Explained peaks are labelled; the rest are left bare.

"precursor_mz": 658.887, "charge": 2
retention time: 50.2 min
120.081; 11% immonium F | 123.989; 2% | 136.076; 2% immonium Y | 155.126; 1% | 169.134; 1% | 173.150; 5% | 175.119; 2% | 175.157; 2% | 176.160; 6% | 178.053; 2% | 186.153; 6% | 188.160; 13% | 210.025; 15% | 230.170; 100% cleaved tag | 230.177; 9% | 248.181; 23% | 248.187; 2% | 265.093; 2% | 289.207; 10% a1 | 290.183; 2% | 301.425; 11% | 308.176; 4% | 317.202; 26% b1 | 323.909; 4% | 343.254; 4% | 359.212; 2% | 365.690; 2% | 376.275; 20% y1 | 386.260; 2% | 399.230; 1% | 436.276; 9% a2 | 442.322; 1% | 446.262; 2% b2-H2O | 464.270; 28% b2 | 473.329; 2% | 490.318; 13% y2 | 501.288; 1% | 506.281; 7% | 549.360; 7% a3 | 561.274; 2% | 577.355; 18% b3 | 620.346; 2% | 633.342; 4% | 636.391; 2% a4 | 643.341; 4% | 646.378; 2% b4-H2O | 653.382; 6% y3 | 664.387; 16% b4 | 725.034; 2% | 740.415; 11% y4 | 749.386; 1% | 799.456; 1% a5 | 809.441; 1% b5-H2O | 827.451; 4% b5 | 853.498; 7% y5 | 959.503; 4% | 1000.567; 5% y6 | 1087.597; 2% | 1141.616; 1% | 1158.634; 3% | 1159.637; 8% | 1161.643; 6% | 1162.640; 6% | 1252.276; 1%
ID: [TMT6plex]-SFLSYNK[TMT6plex]
Confidence: 0.99
Modified residues: a TMT 6/10/11-plex tag on the N-terminus and a TMT 6/10/11-plex tag on K7
Molecular formula: C56[13C]8H99N11[15N]2O16
Bonds covered: 6 of 6
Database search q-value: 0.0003
Protein's organism: Mus musculus
Measured neutral mass: 1315.759 Da
Order not fixed by the main ion series: none

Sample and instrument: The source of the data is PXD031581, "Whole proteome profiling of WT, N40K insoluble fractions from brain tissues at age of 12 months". Origin (species): Mus musculus. The sample: run type: fraction series; material: hippocampus; time: 12 months of age; extract: RIPA-insoluble fraction (8 M urea, 2% SDS); tmt mix: wild type and N40K transgenic; fraction: 34. The proteins underwent trypsin digestion. Setup: Q Exactive HF, HCD.